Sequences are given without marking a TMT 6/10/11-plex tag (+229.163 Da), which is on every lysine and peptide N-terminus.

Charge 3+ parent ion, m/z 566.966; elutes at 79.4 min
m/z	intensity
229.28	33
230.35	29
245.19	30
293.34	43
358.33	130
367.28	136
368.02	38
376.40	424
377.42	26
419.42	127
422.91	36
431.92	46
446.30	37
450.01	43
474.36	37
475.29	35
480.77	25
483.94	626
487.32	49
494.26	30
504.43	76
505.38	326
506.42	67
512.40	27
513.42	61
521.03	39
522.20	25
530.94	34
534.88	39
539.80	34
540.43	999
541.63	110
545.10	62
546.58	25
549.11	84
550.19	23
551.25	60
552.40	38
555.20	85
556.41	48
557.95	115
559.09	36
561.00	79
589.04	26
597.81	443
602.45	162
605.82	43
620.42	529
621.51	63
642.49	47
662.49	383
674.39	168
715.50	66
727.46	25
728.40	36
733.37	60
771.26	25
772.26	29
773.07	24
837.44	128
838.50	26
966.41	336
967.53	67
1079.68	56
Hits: {"TDVEYELDEK": "confident, 99%"}
PTMs: only the fixed ones
Chemical formula: C69[13C]8H121N13[15N]2O27
Monoisotopic mass: 1697.8765 Da
Intensity explained: 77%
Bond coverage: 7 of 9
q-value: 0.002
Neutral mass: 1697.876 Da
Residues the ladder does not order: T1-D2, V3-E4
Explained peaks: y1-H2O 358.33 | y4 2+ 367.28 | y1 376.40 | y1 isotope 377.42 | b5 2+ 419.42 | y5 2+ 431.92 | b2 446.30 | b6 2+ 483.94 | y2-H2O 487.32 | y2 505.38 | y2 isotope 506.42 | y6 2+ 513.42 | b7 2+ 540.43 | b8 2+ 597.81 | y3-H2O 602.45 | y3 620.42 | y3 isotope 621.51 | b9 2+ 662.49 | b4 674.39 | y4-H2O 715.50 | y4 733.37 | b5 837.44 | b5 isotope 838.50 | b6 966.41 | b6 isotope 967.53 | b7 1079.68

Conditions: Taxon: Mus musculus. The peptides come from proteins digested with trypsin. Fragmentation: CID; instrument: Orbitrap Fusion Lumos. Fragment m/z values are accurate only to about 0.5.